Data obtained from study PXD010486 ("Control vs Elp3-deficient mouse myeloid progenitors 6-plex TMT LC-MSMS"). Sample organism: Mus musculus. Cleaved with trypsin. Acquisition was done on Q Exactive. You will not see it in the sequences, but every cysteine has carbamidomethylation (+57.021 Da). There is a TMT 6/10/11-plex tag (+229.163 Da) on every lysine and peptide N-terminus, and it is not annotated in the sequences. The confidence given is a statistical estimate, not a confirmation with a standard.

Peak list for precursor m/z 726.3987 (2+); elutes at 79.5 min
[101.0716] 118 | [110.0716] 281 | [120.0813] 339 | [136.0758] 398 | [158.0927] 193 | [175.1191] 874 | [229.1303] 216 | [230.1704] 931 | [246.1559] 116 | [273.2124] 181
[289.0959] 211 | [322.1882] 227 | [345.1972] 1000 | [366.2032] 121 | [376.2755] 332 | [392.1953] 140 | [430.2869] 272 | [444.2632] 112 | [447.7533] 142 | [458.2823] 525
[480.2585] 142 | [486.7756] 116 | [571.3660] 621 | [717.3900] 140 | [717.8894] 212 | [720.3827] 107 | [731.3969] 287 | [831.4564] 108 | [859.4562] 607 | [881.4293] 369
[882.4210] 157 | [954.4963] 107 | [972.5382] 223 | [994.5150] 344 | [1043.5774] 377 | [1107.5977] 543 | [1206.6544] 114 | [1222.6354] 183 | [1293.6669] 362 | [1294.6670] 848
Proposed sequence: DIICQIAYAR
Chance of being right: 99%
Intensity explained: 71% | Bond coverage: 9 of 9 | From protein: Large ribosomal subunit protein uL18 (Rpl5, P47962) | Residues: 59-68 | Protein's organism: Mus musculus | Observed mass: 1450.783 Da | Order not fixed by the main ion series: none
Fragment annotation:
[101.0716] 118 = immonium Q | [110.0716] 281 = n/a | [120.0813] 339 = n/a | [136.0758] 398 = immonium Y | [158.0927] 193 = y1-NH3 | [175.1191] 874 = y1 | [229.1303] 216 = y2-NH3 | [230.1704] 931 = intact tag | [246.1559] 116 = y2 | [273.2124] 181 = n/a
[289.0959] 211 = internal-CQ | [322.1882] 227 = n/a | [345.1972] 1000 = b1 | [366.2032] 121 = n/a | [376.2755] 332 = n/a | [392.1953] 140 = y3-NH3 | [430.2869] 272 = a2 | [444.2632] 112 = n/a | [447.7533] 142 = n/a | [458.2823] 525 = b2
[480.2585] 142 = y4 | [486.7756] 116 = n/a | [571.3660] 621 = b3 | [717.3900] 140 = p-H2O++ | [717.8894] 212 = p-NH3++ | [720.3827] 107 = n/a | [731.3969] 287 = b4 | [831.4564] 108 = a5 | [859.4562] 607 = b5 | [881.4293] 369 = y7
[882.4210] 157 = n/a | [954.4963] 107 = n/a | [972.5382] 223 = b6 | [994.5150] 344 = y8 | [1043.5774] 377 = b7 | [1107.5977] 543 = y9 | [1206.6544] 114 = n/a | [1222.6354] 183 = n/a | [1293.6669] 362 = n/a | [1294.6670] 848 = n/a